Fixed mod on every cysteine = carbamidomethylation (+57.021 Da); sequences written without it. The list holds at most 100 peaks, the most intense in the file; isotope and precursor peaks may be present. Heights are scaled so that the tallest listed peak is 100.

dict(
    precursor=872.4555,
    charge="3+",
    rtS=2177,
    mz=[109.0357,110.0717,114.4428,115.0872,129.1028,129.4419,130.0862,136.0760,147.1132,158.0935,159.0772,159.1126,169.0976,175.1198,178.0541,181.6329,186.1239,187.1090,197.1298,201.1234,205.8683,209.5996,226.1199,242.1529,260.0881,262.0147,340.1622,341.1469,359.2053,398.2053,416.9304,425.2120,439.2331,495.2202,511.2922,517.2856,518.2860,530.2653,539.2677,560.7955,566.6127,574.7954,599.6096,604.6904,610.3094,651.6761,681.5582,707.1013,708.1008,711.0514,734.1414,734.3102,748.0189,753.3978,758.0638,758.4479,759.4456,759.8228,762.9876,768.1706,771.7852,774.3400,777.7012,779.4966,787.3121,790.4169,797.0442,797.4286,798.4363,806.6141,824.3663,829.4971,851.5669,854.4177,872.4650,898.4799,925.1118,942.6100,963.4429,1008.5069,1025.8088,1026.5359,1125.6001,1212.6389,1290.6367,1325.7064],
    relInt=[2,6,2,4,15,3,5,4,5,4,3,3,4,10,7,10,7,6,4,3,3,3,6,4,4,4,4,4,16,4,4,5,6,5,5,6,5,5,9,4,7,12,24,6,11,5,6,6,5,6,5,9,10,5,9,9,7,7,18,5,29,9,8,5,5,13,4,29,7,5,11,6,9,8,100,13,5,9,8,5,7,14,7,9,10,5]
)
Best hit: SVLHPPGSSSQAAAISVQTPQNVPSR
P(correct): 0.90
Modifications: none; Formula: C111H183N35O38; Monoisotopic mass: 2614.3463 Da; Explained intensity: 41%; Bonds covered: 12 of 25; Source protein: Eukaryotic translation initiation factor 4E transporter (Eif4enif1, Q9EST3); Location: 904-929; Measured neutral mass: 2614.345 Da; Residues whose order the peaks leave open: S1-V2, L3-Q11, P20-V23, P24-S25
Assignments: y1 = 175.12 | y3 = 359.21 | y7 = 797.43 | y8 = 898.48 | y9 = 1026.54 | y10 = 1125.60 | y11 = 1212.64 | y12 = 1325.71 | b2 = 187.11 | b11++ = 539.27 | b12++ = 574.80 | b13++ = 610.31 | b14 = 1290.64 | y1-NH3 = 158.09 | b2-H2O = 169.10 | b11-H2O++ = 530.27 | a2 = 159.11 | precursor+++ = 872.47 | internal PQN = 340.16 | internal NVPS = 398.21 | internal PQNV = 439.23 | imm(H) = 110.07 | y7 iso1 = 798.44

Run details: Origin (species): Mus musculus. Recorded for this sample: material: keratinocytes; genotype: Cre-inducible TurboID-MAP3K1 transgenic. Digest: trypsin. Acquisition details: instrument Orbitrap Eclipse, fragmentation HCD.